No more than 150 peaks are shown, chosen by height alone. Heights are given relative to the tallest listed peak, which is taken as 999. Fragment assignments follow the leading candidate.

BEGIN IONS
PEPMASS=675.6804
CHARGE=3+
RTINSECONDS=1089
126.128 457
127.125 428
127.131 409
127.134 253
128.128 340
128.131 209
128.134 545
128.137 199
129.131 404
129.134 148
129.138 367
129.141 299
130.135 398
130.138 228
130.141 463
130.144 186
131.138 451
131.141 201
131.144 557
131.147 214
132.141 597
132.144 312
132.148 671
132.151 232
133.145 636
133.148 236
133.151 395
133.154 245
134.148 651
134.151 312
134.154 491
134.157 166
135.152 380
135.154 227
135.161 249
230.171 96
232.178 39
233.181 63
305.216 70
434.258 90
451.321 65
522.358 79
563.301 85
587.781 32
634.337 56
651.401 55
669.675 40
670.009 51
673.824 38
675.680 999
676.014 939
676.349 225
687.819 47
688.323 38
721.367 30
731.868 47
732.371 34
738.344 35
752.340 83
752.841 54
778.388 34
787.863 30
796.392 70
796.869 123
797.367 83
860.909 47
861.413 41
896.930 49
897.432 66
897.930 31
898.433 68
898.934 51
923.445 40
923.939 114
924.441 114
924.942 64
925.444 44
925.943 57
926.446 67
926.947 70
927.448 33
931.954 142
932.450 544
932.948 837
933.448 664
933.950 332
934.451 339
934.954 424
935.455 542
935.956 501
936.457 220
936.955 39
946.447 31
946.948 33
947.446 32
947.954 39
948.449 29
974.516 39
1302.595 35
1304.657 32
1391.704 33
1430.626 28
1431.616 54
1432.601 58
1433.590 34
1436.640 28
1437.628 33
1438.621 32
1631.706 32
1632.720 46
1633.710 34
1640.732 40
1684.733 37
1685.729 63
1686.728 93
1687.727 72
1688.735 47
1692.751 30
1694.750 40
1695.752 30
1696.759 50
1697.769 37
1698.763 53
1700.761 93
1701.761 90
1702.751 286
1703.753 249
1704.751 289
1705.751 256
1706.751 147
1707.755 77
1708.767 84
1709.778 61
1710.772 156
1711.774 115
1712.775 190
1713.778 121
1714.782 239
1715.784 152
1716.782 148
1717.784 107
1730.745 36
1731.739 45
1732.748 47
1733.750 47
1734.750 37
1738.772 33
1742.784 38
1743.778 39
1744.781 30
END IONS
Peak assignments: 451.321 = y(1) +K(tmtpro), 522.358 = y(2) +A, 651.401 = y(3) +E, 974.516 = y(6) +TAE(na), 1304.657 = y(10), 1391.704 = y(11) +S, 731.868 = y(12)^2+ +A, 796.392 = y(13)^2+ +E, 434.258 = b(1) +(tmtpro)-E, 563.301 = b(2) +E, 634.337 = b(3) +A, 721.367 = b(4) +S, 778.388 = b(5) +G, 787.863 = y(13)-NH3^2+, 669.675 = prec-H2O^3+, 675.680 = prec^3+, 305.216 = tag ion, 126.128 = reporter, 127.125 = reporter, 127.131 = reporter, 127.134 = reporter, 128.128 = reporter, 128.131 = reporter, 128.134 = reporter, 128.137 = reporter, 129.131 = reporter, 129.134 = reporter, 129.138 = reporter, 129.141 = reporter, 130.135 = reporter, 130.138 = reporter, 130.141 = reporter, 130.144 = reporter, 131.138 = reporter, 131.141 = reporter, 131.144 = reporter, 131.147 = reporter, 132.141 = reporter, 132.144 = reporter, 132.148 = reporter, 132.151 = reporter, 133.145 = reporter, 133.148 = reporter, 133.151 = reporter, 133.154 = reporter, 134.148 = reporter, 134.151 = reporter, 134.154 = reporter, 134.157 = reporter, 135.152 = reporter, 135.154 = reporter, 135.161 = reporter, 670.009 = prec-H2O^3+ isotope, 676.014 = prec^3+ isotope, 676.349 = prec^3+ 2nd isotope, 732.371 = y(12)^2+ isotope
Top candidate: (tmtpro)-EEASGSSVTAEEAK(tmtpro) with a sodium ion in place of a proton (+21.982 Da) (unlocalised)
Confidence in the match: tentative
Measured neutral mass: 2024.019 Da

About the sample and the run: The sample comes from Homo sapiens. The sample: material: cells. The protein sample was treated with trypsin for digestion. Dissociation method: HCD.